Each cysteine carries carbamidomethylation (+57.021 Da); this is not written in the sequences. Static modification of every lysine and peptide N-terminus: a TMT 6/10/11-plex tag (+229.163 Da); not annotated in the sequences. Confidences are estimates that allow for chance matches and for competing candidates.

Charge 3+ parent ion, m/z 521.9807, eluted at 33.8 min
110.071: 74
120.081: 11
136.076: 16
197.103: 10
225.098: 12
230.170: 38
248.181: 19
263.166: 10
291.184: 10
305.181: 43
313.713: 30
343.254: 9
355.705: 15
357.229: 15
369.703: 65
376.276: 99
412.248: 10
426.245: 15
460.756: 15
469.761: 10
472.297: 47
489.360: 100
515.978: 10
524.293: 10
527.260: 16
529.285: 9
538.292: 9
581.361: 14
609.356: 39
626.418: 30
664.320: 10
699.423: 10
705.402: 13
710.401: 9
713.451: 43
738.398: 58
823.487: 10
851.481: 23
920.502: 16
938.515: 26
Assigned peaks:
376.276  y1+ +K
489.360  y2+ +L
626.418  y3+ +H
313.713  y3++
713.451  y4+ +S
357.229  y4++
343.254  b1+ +L
472.297  b2+ +E
609.356  b3+ +H
305.181  b3++
738.398  b4+ +E
369.703  b4++
851.481  b5+ +I
426.245  b5++
938.515  b6+ +S
469.761  b6++
538.292  b7++ +H
920.502  b6-H2O+
460.756  b6-H2O++
529.285  b7-H2O++
581.361  a3+
710.401  a4+
823.487  a5+
515.978  p-H2O+++
197.103  internal SH-CO
225.098  internal SH
110.071  imm(H)
230.170  intact tag
Ranking:
- LEHEISHLK: 99%
Mods: only the fixed ones; Formula: C65[13C]8H120N16[15N]2O19; Precursor error: +1.1 ppm; Share of listed intensity explained: 85%; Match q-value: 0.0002

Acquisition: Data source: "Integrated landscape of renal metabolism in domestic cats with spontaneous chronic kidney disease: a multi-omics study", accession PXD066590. Species sampled: Felis catus. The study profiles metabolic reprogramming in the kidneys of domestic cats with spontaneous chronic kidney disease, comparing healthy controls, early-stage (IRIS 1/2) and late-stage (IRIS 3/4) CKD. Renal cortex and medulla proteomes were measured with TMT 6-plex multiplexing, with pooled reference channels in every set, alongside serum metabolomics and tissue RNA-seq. Sample conditions: material: kidney medulla. Proteins were digested with trypsin. Tandem mass spectra were obtained on Orbitrap Fusion Lumos.